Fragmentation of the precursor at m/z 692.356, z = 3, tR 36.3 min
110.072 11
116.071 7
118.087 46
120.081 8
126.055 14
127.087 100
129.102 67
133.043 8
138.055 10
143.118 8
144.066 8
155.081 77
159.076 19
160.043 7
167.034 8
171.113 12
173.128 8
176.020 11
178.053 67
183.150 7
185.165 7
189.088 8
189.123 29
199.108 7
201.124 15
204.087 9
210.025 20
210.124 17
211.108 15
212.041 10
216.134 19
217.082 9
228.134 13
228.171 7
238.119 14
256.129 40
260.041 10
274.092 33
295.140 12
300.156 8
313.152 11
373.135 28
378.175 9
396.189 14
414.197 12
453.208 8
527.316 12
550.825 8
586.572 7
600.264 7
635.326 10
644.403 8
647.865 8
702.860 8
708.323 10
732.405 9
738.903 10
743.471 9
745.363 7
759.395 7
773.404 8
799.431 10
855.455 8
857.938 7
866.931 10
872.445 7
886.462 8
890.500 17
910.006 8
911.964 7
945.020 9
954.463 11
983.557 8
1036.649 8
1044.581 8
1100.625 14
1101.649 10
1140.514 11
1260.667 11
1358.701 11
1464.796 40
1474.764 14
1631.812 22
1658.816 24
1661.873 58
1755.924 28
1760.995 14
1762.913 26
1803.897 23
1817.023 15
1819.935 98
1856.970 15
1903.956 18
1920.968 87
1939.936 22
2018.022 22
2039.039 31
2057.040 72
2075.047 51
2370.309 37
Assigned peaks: y1 at 118.087; y2 at 189.123; y6 at 644.403; y7 at 743.471; y8 at 890.500; y10 at 1100.625; y10^2 at 550.825; y11 at 1260.667; y15 at 1661.873; y16 at 1762.913; y17 at 1819.935; y18 at 1920.968; y19 at 2018.022; b2 at 155.081; b3 at 256.129; b4 at 313.152; b5 at 414.197; b7 at 600.264; b16 at 1658.816; b17^2 at 886.462; y2-H2O at 171.113; y17-CH4SO at 1755.924; y18-CH4SO at 1856.970; y18-NH3 at 1903.956; b3-H2O at 238.119; b4-H2O at 295.140; b5-H2O at 396.189; b6-H2O at 453.208; b19-H2O at 1939.936; a2 at 127.087; a3 at 228.134; precursor at 2075.047; TG internal at 159.076; ES-CO internal at 189.088; PT internal at 199.108; SK internal at 216.134; ES internal at 217.082; VK internal at 228.171; LDA internal at 300.156; Imm-C(cam) at 133.043
Call: GPTGTGESKC[Carbamidomethyl]PLM[Oxidation]VKVLDAV
Estimated confidence: 0.99
Modified residues: carbamidomethylation on C10 and oxidation on M13
Share of listed intensity explained: 52%
Bond coverage: 15 of 19
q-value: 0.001
Protein: Transthyretin (TTR, P02766)
Observed mass: 2074.046 Da
Residues the ladder does not order: G6-E7, S8-K9, P11-L12, K15-V16

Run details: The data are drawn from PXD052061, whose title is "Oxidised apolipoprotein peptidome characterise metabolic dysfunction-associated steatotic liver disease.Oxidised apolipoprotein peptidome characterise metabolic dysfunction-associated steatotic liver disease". Origin (species): Homo sapiens. Recorded for this sample: material: serum. Protease digestion: not performed. What were the spectra measured on? Q Exactive.